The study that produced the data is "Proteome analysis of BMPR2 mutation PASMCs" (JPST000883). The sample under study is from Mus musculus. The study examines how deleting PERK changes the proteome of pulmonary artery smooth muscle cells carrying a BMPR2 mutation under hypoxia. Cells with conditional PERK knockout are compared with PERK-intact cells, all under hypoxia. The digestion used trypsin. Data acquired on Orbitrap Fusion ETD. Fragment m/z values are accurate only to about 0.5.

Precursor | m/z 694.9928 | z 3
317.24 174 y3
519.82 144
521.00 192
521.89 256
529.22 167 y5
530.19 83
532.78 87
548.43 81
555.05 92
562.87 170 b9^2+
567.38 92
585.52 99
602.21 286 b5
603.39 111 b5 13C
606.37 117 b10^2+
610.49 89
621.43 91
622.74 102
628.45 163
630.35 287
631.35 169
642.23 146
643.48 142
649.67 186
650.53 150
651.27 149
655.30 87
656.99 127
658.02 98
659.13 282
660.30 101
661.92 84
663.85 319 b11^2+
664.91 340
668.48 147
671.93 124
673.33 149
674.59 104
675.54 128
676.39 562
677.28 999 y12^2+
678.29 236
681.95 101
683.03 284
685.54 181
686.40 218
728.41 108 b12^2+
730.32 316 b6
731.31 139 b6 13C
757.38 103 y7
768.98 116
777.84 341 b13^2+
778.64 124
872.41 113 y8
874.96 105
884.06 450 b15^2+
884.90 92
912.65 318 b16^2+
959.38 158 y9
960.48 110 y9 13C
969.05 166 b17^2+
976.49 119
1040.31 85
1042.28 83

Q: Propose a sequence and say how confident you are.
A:
* RDC[Carbamidomethyl]AVKPC[Carbamidomethyl]HSDEVPDGIK (confidence 99%)

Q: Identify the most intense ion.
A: At m/z 677.28: y12^2+, corresponding to the last 12 residues (PCHSDEVPDGIK), charge 2+.

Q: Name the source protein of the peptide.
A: ERO1-like protein alpha (Ero1a, Q8R180), residues 97 to 114.

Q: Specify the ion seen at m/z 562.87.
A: Assignment for m/z 562.87: b9^2+, i.e. the first 9 residues (RDCAVKPCH), charge 2+.